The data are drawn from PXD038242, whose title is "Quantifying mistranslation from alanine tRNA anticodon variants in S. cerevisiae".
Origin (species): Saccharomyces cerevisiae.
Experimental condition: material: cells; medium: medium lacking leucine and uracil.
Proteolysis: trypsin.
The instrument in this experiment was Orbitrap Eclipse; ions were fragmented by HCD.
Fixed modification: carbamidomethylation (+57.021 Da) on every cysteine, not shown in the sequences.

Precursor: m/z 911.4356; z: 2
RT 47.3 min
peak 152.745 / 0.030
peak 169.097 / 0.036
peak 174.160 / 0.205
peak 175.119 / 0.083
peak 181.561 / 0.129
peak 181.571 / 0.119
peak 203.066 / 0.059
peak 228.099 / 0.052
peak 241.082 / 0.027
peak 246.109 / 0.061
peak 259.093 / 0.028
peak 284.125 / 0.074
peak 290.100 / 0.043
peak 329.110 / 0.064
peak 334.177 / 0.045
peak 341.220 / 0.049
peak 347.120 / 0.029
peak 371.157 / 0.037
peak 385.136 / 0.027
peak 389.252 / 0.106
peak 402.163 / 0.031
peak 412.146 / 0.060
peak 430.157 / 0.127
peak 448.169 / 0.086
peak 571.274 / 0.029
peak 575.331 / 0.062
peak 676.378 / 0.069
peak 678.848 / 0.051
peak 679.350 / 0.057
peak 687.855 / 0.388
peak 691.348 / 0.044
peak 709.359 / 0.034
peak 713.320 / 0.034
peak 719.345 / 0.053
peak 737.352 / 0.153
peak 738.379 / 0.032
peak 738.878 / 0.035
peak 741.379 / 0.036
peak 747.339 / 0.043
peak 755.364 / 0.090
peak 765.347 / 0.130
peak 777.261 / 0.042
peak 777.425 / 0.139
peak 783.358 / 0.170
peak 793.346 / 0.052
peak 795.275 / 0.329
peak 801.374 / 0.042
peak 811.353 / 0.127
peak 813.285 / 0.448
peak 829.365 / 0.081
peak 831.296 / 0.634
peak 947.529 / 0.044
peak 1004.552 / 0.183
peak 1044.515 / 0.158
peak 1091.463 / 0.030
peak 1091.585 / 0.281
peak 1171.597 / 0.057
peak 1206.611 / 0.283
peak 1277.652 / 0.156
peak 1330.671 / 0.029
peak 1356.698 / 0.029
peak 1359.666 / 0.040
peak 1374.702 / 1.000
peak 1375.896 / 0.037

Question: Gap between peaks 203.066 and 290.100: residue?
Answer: Peak-to-peak difference 87.034; matches serine (S), residue mass 87.032.

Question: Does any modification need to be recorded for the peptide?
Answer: Yes, the peptide carries acetylation on K11.

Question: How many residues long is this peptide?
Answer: The peptide has 17 residues.

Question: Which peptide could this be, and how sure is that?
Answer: SDSGTPADSGK[Acetyl]TTWTLR (very high, 99%)

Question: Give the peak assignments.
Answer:
* 1374.702 = y12
* 687.855 = y12++
* 1206.611 = y10
* 1091.585 = y9
* 1004.552 = y8
* 1277.652 = y11
* 777.425 = y6
* 430.157 = b5-H2O
* 389.252 = y3
* 448.169 = b5
* 175.119 = y1
* 284.125 = int. PAD
* 676.378 = y5
* 329.110 = b4-H2O
* 575.331 = y4
* 246.109 = int. SGT
* 203.066 = b2
* 679.350 = y12-H2O++ 13C
* 228.099 = int. SGT-H2O
* 678.848 = y12-H2O++
* 947.529 = y7
* 290.100 = b3
* 371.157 = int. PADS
* 169.097 = int. PA
* 738.878 = y13++ 13C
* 738.379 = y13++
* 347.120 = b4
* 1356.698 = y12-H2O

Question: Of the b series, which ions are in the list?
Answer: b2, b3, b4 and b5.

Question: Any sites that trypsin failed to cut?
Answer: No site was missed.